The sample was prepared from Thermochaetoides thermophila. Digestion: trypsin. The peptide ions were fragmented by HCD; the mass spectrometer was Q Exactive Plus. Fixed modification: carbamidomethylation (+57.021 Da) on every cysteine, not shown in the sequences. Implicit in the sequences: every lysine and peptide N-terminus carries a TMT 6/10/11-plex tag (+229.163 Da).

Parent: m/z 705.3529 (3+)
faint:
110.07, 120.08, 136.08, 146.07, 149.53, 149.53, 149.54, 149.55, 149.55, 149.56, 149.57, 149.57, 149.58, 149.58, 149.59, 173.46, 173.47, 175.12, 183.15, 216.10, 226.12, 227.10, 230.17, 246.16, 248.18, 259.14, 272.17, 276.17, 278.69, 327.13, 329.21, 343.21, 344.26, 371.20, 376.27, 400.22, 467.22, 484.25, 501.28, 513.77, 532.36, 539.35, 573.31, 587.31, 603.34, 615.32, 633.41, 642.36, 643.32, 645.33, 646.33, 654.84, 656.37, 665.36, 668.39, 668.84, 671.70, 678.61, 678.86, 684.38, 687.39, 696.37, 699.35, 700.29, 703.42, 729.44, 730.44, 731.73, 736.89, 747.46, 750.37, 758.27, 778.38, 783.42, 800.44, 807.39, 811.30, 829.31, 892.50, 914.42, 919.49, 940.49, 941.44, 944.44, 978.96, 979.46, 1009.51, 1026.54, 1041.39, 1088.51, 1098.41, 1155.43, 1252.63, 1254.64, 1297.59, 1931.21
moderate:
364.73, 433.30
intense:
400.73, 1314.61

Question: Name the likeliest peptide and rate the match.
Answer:
  GLREDPEFYYNPQTR, probability 0.99

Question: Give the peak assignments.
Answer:
imm F: 120.08
imm Y: 136.08
y1: 175.12
PQ internal: 226.12
PE internal: 227.10
cleaved tag: 230.17
y2-NH3: 259.14
y2: 276.17
b3++: 278.69
b4++: 343.21
b5++: 400.73
y4-NH3: 484.25
y4: 501.28
b7++: 513.77
b3-NH3: 539.35
b8++: 587.31
y5: 615.32
b4-NH3: 668.39
b9++: 668.84
p-H2O+++: 699.35
PEFYY internal: 700.29
b10++: 750.37
y6: 778.38
b5-NH3: 783.42
b5: 800.44
b11++: 807.39
y7: 941.44
b7-NH3: 1009.51
b7: 1026.54
y8: 1088.51
y10-NH3: 1297.59
y10: 1314.61

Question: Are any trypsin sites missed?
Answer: No cut occurred after R3, so the count is 1.